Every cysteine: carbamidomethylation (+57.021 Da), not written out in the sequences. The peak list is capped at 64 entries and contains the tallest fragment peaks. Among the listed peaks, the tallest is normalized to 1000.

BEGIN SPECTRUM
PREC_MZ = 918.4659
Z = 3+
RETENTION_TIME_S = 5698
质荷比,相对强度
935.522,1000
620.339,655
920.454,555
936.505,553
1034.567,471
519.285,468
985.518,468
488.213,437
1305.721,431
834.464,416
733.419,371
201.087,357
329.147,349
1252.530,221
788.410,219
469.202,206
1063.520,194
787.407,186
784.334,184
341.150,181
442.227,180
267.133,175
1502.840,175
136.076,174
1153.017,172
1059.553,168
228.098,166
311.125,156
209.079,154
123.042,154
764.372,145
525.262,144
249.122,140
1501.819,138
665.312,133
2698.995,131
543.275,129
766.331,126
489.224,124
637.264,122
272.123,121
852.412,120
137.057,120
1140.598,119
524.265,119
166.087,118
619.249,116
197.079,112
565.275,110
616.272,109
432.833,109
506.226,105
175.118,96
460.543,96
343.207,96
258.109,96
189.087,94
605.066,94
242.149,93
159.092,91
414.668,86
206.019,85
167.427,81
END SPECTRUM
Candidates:
  EQTFMFPENQPVGTLVTTITGSSLR [99%]
Elemental formula: C121H193N31O40S
Precursor error: +0.6 ppm
Intensity explained: 47%
Bonds covered: 13 of 24
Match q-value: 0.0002
Protein match: FAT atypical cadherin 4 (Fat4, D3ZEH1)
Residues: 2574-2598
Species: Rattus norvegicus
Precursor neutral mass: 2752.376 Da
Labelled peaks:
935.522,y9
620.339,y6
1034.567,y10
519.285,y5
985.518,y19^2+
488.213,b4-H2O
1305.721,y13
834.464,y8
733.419,y7
1252.530,b10
469.202,internal PENQ
784.334,b6
341.150,b3-H2O
249.122,internal TF
766.331,b6-H2O
637.264,b5
619.249,b5-H2O
506.226,b4
175.118,y1
258.109,b2

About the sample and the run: organism=Rattus norvegicus. Recorded for this sample: strain: Sprague-Dawley; material: primary hippocampal neurons; extract: streptavidin pull-down of biotinylated proteins. Cleavage enzyme: trypsin. MS2 fragmentation method: HCD.